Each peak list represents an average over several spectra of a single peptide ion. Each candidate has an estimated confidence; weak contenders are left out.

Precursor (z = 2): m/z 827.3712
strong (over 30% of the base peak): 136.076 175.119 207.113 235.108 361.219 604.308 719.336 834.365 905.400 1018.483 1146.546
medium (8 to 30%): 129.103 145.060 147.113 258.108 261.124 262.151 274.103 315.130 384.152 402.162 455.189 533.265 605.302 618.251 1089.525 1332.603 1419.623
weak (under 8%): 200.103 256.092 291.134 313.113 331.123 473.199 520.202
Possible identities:
  AYSGEGAIADDAGN(deam)VSR, 99%
Elemental formula: C67H104N20O29
Cleavages seen: 13 of 16
Species: Escherichia coli
Order not fixed by the main ion series: A1-Y2, G4-E5, G13-N14
Explained peaks: y9 = 905.400 | Y immonium = 136.076 | a2 = 207.113 | y3 = 361.219 | y6 = 604.308 | y10 = 1018.483 | y12 = 1146.546 | b2 = 235.108 | y1 = 175.119 | y7 = 719.336 | y8 = 834.365 | int SGE = 274.103 | y11 = 1089.525 | y2 = 262.151 | y15 = 1419.623 | y14 = 1332.603 | y6 iso1 = 605.302 | b7-H2O = 618.251 | int GEGA = 315.130 | y5 = 533.265 | int SG = 145.060 | int EGA = 258.108 | int SGE-H2O = 256.092 | int SGEG = 331.123

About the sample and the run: The sample is from Escherichia coli. Fragmented by HCD.